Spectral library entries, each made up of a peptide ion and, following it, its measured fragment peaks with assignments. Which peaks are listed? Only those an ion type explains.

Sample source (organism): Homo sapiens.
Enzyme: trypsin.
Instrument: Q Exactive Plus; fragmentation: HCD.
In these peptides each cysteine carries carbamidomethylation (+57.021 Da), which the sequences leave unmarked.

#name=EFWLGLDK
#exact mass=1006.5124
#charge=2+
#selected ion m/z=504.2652
ProductMz & Height & assignment \\
159.091 & 100.0 & imm(W) \\
120.081 & 93.5 & imm(F) \\
432.246 & 57.0 & y4 \\
249.122 & 33.5 & a2 \\
129.102 & 32.8 & y1-H2O \\
545.327 & 30.8 & y5 \\
147.113 & 26.0 & y1 \\
262.140 & 24.9 & y2 \\
201.123 & 20.6 & int(LD-CO) \\
130.086 & 17.3 & y1-NH3 \\
731.406 & 16.6 & y6 \\
445.185 & 12.7 & b3-H2O \\
272.175 & 7.0 & int(WL-CO) \\
229.118 & 6.9 & int(LD) \\
102.055 & 6.7 & a1 \\
300.170 & 5.1 & int(WL) \\
277.119 & 3.9 & b2 \\
375.226 & 3.5 & y3 \\
//
Chance of being right: 0.99